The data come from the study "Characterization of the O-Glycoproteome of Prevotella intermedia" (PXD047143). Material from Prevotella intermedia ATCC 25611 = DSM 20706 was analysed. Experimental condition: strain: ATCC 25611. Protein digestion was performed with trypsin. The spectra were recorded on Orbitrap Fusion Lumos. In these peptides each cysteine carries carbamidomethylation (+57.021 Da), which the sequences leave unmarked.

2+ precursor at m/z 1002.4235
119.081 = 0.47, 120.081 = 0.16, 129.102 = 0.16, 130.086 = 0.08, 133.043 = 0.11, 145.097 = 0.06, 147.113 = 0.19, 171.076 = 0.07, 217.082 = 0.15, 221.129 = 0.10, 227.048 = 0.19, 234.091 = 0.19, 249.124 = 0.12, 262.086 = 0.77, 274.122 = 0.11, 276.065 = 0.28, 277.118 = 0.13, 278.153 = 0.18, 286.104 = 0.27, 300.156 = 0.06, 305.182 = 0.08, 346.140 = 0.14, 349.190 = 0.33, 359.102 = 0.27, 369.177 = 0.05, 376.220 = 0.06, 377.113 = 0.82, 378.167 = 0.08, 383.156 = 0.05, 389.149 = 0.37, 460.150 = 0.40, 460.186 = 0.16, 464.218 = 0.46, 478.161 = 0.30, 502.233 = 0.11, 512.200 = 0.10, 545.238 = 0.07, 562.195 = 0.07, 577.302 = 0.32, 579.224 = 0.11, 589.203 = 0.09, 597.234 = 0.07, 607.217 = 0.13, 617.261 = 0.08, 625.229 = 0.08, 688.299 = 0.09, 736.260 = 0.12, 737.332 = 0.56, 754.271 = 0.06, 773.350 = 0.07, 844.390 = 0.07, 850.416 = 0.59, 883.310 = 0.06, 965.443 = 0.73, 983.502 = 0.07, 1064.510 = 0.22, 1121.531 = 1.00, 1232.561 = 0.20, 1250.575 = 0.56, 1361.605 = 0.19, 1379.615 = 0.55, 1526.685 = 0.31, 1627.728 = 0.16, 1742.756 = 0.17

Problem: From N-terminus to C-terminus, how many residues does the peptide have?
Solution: 17 residues long.

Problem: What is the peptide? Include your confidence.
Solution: TCDTFEEGVDLCLDAMK
How sure: 99%

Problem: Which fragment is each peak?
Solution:
120.081  imm F
129.102  y1-H2O
130.086  y1-NH3
133.043  imm C(cam)
147.113  y1
217.082  int(DT)
221.129  int(TF-CO)
234.091  a2
249.124  int(TF)
262.086  b2
274.122  int(LC)
276.065  int(CD)
277.118  int(FE)
278.153  y2
300.156  int(LDA)
349.190  y3
359.102  b3-H2O
377.113  b3
378.167  int(TFE)
389.149  int(DLC)
460.150  b4-H2O
460.186  int(CLDA)
464.218  y4
478.161  b4
502.233  int(DLCL)
577.302  y5
597.234  a5
607.217  b5-H2O
625.229  b5
736.260  b6-H2O
737.332  y6
754.271  b6
850.416  y7
883.310  b7
965.443  y8
1064.510  y9
1121.531  y10
1232.561  y11-H2O
1250.575  y11
1361.605  y12-H2O
1379.615  y12
1526.685  y13
1627.728  y14
1742.756  y15

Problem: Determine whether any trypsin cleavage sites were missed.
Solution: The peptide contains none.